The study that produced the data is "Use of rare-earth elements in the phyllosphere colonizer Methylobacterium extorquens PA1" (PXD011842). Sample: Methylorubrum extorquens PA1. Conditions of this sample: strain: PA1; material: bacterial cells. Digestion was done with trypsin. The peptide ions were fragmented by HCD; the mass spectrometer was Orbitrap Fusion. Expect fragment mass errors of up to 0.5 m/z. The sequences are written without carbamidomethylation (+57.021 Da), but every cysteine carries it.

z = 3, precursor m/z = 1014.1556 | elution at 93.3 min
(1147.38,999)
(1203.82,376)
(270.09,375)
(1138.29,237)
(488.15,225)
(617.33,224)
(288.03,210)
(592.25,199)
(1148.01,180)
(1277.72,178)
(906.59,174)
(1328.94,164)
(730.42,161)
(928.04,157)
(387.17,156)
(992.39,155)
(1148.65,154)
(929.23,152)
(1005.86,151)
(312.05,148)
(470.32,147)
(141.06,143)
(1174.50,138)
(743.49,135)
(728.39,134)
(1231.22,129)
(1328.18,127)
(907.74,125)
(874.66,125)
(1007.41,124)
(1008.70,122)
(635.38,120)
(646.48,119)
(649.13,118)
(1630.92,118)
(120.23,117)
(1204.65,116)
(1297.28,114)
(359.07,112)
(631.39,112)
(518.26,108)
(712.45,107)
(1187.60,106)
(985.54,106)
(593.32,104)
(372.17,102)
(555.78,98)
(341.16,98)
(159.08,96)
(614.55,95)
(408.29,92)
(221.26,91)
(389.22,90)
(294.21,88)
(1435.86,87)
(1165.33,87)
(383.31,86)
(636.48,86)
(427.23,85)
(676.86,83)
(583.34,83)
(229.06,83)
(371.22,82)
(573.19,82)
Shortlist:
- GTEVTFLPSTETFTMTEFDYPTLEKR, probability 90%
Elemental formula: C137H206N30O46S
Precursor error: +0.9 ppm
Matched intensity: 44%
Bonds covered: 10 of 25
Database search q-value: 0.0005
Species: Methylorubrum extorquens
Peaks accounted for:
646.48: y5
743.49: y6
372.17: y6(2+)
906.59: y7
1630.92: y13
1147.38: y19(2+)
1203.82: y20(2+)
159.08: b2
288.03: b3
387.17: b4
488.15: b5
635.38: b6
141.06: b2-H2O
270.09: b3-H2O
617.33: b6-H2O
730.42: b7-H2O
928.04: b17-H2O(2+)
120.23: immonium F
907.74: y7 iso1